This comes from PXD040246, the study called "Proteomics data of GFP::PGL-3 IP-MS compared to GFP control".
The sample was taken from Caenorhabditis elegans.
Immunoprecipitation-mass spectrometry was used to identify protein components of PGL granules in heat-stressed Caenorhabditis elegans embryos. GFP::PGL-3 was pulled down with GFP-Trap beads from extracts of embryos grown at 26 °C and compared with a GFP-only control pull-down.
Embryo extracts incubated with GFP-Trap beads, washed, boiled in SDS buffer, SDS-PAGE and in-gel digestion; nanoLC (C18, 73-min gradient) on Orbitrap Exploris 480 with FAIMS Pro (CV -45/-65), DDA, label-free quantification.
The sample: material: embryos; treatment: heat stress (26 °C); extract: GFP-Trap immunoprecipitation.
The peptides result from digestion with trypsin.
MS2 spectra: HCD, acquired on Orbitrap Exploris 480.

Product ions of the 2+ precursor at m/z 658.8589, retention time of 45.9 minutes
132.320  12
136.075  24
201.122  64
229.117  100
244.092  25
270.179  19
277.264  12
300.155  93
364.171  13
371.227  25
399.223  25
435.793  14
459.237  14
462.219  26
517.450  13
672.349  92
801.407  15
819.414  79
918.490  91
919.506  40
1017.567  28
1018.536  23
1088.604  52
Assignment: VEAVVFPIGEEK - almost certain
Elemental formula: C61H97N13O19
Calculated monoisotopic mass: 1315.7024 Da
Precursor mass error: +0.7 ppm
Matched intensity: 79%
Bonds covered: 6 of 11
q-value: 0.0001
Source protein: TBC1 domain family member 23 (tbc-1, Q93534)
Residues: 469-480
Species: Caenorhabditis elegans
Peak annotations:
mz,ion
201.122,a2
229.117,b2
270.179,internal AVV
300.155,b3
371.227,a4
399.223,b4
462.219,y4
672.349,y6
801.407,y7-H2O
819.414,y7
918.490,y8
1017.567,y9
1088.604,y10